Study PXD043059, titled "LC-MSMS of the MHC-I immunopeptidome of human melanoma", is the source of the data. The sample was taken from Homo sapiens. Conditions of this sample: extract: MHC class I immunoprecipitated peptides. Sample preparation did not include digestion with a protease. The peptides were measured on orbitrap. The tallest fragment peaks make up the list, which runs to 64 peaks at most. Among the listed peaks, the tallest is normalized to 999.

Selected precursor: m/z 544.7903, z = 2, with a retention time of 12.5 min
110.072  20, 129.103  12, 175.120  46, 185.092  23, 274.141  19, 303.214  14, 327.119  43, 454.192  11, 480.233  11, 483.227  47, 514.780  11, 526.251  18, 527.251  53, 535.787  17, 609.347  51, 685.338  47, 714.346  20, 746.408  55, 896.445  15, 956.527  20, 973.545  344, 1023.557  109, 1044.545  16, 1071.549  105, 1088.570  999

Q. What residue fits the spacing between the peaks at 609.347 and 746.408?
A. The match is histidine (H): gap 137.061, residue mass 137.059.

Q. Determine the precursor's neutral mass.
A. Using (m/z − 1.00728) × 2, the mass is 1087.566 Da.

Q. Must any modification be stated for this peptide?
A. No, none.

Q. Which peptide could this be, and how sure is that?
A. DARHPHVTR (confidence 0.99)

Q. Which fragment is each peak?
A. imm H at 110.072, y1 at 175.120, b4 at 480.233, precursor-18^2 at 535.787, y5 at 609.347, b6 at 714.346, y6 at 746.408, b8-18 at 896.445, y8-17 at 956.527, y8 at 973.545, precursor at 1088.570

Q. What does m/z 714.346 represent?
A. Peak at m/z 714.346, assigned b6: the first 6 residues (DARHPH), charge 1+.

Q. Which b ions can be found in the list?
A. b4 and b6.